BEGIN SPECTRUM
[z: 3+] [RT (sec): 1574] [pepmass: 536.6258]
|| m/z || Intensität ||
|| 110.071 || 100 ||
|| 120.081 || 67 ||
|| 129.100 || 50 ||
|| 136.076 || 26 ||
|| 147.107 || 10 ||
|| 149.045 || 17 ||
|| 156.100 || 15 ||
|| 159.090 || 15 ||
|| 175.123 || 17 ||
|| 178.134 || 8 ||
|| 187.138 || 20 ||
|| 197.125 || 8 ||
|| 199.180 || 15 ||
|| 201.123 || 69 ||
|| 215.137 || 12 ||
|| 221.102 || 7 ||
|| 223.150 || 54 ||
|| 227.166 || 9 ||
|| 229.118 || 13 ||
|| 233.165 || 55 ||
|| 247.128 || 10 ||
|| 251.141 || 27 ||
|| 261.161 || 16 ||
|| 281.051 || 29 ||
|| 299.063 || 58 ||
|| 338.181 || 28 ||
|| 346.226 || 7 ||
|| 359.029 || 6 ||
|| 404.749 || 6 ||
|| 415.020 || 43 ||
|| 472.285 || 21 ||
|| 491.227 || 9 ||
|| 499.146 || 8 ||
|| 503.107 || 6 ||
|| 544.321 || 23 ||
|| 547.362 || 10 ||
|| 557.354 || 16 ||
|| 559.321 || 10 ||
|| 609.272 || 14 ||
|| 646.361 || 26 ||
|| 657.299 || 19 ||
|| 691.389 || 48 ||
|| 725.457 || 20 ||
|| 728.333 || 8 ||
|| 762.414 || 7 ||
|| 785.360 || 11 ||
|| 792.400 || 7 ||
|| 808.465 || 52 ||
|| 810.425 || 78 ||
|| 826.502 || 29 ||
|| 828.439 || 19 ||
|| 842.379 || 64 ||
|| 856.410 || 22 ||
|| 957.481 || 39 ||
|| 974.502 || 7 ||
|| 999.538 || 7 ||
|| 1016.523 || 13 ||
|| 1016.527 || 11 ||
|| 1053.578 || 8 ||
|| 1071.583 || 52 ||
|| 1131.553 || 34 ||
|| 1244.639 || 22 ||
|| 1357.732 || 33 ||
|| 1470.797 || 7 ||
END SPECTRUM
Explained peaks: y4 = 544.321, y5 = 691.389, y8 = 1016.527, y9 = 1131.553, y10 = 1244.639, y11 = 1357.732, y12 = 1470.797, b3-H2O = 346.226, b7-H2O = 762.414, Imm-H = 110.071, Imm-F = 120.081
Suggested sequence: HILLDSTHFQQIR (99%)
Elemental formula: C72H114N22O20
Cleavages seen: 7 of 12
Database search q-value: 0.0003
Neutral mass: 1606.856 Da
Stretches of unproven order: S6-H8, Q10-R13

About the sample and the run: The digest was prepared with trypsin.